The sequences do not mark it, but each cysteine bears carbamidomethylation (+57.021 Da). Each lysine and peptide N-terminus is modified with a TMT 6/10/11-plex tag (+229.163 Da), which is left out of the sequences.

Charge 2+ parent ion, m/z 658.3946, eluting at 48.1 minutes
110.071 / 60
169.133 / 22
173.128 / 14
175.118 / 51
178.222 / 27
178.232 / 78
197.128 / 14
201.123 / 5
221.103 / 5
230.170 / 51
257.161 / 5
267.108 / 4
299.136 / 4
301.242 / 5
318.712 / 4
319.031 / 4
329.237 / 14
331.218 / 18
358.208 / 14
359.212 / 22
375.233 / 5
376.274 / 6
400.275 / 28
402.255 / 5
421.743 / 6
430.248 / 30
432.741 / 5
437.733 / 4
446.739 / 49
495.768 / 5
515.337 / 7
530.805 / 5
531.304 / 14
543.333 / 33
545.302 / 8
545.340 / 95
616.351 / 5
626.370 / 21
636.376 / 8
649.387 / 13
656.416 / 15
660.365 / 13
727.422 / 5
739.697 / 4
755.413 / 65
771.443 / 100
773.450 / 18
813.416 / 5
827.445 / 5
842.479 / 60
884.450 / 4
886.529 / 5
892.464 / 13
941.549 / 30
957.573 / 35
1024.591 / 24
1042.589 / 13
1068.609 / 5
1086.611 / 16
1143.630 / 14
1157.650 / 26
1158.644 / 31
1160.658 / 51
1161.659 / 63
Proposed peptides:
#1 EAILDAVTVR: near certain, 99%
Theoretical neutral mass: 1314.7710 Da
Share of listed intensity explained: 49%
Protein: Cilia- and flagella-associated protein 45 (Cfap45, G3V739)
Location: 178-187
Observed mass: 1314.775 Da
Order not shown by the fragments: none
Peak annotations: 173.128 -> int. VT-CO; 175.118 -> y1; 201.123 -> int. VT; 230.170 -> whole tag; 257.161 -> y2-NH3; 331.218 -> a1; 358.208 -> y3-NH3; 359.212 -> b1; 375.233 -> y3; 402.255 -> a2; 430.248 -> b2; 515.337 -> a3; 543.333 -> b3; 545.340 -> y5; 649.387 -> prec-H2O 2+; 656.416 -> b4; 660.365 -> y6; 771.443 -> b5; 773.450 -> y7; 842.479 -> b6; 886.529 -> y8; 941.549 -> b7; 957.573 -> y9; 1024.591 -> b8-H2O; 1042.589 -> b8

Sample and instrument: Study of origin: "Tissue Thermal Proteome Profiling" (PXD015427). The sample material stems from Rattus norvegicus. Digest: trypsin. The fragmentation method was HCD, and the measurements were made on Q Exactive.